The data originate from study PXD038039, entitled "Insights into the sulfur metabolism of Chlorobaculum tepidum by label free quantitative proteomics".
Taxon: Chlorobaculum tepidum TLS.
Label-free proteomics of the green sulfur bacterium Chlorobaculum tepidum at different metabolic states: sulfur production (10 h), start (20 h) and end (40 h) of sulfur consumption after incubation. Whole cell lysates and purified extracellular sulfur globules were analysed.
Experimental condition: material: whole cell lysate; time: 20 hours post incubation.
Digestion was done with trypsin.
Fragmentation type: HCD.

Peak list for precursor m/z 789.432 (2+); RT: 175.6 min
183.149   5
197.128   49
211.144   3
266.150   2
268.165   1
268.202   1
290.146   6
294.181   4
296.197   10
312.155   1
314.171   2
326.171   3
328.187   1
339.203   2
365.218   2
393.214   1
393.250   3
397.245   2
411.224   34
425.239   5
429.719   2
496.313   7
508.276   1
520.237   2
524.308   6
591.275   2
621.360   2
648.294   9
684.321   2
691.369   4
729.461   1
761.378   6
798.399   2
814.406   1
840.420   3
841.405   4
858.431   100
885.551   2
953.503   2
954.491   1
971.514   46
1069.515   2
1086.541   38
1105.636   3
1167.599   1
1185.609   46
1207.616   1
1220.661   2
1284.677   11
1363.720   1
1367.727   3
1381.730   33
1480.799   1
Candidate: PVPVVDLPLGATEDR (high)
Formula: C70H116N18O23
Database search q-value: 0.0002
Protein match: Magnesium-chelatase 38 kDa subunit (bchI, Q93SW1)
Observed mass: 1576.849 Da
Termini: one end was not made by the enzyme
Order not shown by the fragments: T12-E13, D14-R15
Identified fragments: internal LP-CO = 183.149; b2 = 197.128; internal LP = 211.144; internal PLG = 268.165; y2 = 290.146; b3 = 294.181; internal VPV = 296.197; internal VVD = 314.171; internal DLP = 326.171; internal VDL = 328.187; internal PLGA = 339.203; b4 = 393.250; internal PVVD = 411.224; internal VDLP = 425.239; y8^2 = 429.719; y4 = 520.237; internal PVVDL = 524.308; y5 = 591.275; internal PVVDLP = 621.360; y6 = 648.294; y13^2 = 691.369; y7 = 761.378; y8-H2O = 840.420; y8-NH3 = 841.405; y8 = 858.431; y9-H2O = 953.503; y9-NH3 = 954.491; y9 = 971.514; y10-NH3 = 1069.515; y10 = 1086.541; y11-H2O = 1167.599; y11 = 1185.609; y12 = 1284.677; y13-H2O = 1363.720; y13 = 1381.730; y14 = 1480.799